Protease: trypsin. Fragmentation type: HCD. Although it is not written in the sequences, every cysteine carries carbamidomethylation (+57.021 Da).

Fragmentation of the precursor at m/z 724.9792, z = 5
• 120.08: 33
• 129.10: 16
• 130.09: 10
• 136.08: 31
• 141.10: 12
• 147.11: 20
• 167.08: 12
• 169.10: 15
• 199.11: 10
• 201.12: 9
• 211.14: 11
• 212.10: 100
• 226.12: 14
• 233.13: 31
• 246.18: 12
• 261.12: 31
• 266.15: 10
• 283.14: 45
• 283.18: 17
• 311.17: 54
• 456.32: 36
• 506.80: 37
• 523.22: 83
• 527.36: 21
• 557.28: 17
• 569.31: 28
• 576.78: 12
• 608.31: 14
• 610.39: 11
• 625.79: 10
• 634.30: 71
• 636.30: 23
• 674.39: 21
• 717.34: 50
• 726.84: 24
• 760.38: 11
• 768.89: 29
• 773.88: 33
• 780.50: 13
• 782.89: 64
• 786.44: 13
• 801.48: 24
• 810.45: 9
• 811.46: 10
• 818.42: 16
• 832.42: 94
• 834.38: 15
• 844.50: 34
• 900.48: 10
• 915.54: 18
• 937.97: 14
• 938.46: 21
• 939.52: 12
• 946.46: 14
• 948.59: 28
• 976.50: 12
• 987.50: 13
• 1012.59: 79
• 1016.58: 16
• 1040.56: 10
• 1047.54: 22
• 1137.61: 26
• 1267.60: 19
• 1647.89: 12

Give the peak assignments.
147.11 is y1 +K, 246.18 is y2 +V, 456.32 is y4 +PL, 527.36 is y5 +A, 674.39 is y6 +M(ox), 844.50 is y8 +GL, 915.54 is y9 +A, 1012.59 is y10 +P, 506.80 is y10^2, 1647.89 is y15, 786.44 is b7, 900.48 is b8 +N, 576.78 is b10^2 +HD, 1267.60 is b11 +D, 634.30 is b11^2, 782.89 is b14^2 +PSL, 832.42 is b15^2 +V, 937.97 is b17^2 +PN, 987.50 is b18^2 +V, 129.10 is y1-18, 130.09 is y1-17, 610.39 is y6-64, 780.50 is y8-64, 948.59 is y10-64, 625.79 is b11-17^2, 717.34 is b13-18^2, 773.88 is b14-18^2, 141.10 is int PA-28, 169.10 is int PA, 201.12 is int SL, 211.14 is int LP, 212.10 is int PN, 226.12 is int PAG, 233.13 is int PY-28, 261.12 is int PY, 311.17 is int VPN, 523.22 is int PYFD, 557.28 is int PAGLM(ox)A, 636.30 is int PYFDL, 120.08 is immonium F, 136.08 is immonium Y, 938.46 is b17^2+i

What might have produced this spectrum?
#1 RQGPPHINHDDPSLVPNVPYFDLPAGLM(ox)APLVK (confidence 0.99)

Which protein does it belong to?
Calcium homeostasis endoplasmic reticulum protein (CHERP, Q8IWX8, Homo sapiens), residues 628 to 660.

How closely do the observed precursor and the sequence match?
Computed m/z 724.9795, giving -0.4 ppm error.